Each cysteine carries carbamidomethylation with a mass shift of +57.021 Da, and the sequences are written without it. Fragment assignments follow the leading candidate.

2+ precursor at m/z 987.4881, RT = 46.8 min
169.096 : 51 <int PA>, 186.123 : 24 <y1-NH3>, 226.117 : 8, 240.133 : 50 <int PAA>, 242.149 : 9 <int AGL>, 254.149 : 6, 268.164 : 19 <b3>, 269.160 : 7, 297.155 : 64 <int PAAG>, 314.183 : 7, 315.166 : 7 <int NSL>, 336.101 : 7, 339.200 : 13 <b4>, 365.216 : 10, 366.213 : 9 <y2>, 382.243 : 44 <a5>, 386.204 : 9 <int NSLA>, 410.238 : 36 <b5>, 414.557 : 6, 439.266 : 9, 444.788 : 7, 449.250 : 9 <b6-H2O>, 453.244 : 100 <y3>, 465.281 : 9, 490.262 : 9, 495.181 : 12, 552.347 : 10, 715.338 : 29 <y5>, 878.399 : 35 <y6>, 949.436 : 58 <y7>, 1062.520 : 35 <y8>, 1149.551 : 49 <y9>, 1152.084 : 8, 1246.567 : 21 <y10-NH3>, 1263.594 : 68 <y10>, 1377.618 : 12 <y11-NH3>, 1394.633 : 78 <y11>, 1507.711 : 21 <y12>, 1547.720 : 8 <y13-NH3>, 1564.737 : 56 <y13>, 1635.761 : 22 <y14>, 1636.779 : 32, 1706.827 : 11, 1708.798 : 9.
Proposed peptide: GLPAAGLMNSLAYFDSYR[Dimethyl]
Probability: 90%
Formula: C90H136N22O26S
Monoisotopic mass: 1972.9717 Da
Explained intensity: 85%
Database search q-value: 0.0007
From protein: 6-phosphogluconate dehydrogenase, decarboxylating (Fjoh_4799, A5FAH3)
Measured neutral mass: 1972.962 Da

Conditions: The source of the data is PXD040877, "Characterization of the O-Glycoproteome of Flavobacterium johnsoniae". The sample originates from Flavobacterium johnsoniae UW101. The protease here was trypsin. The instrument used was Orbitrap Fusion Lumos.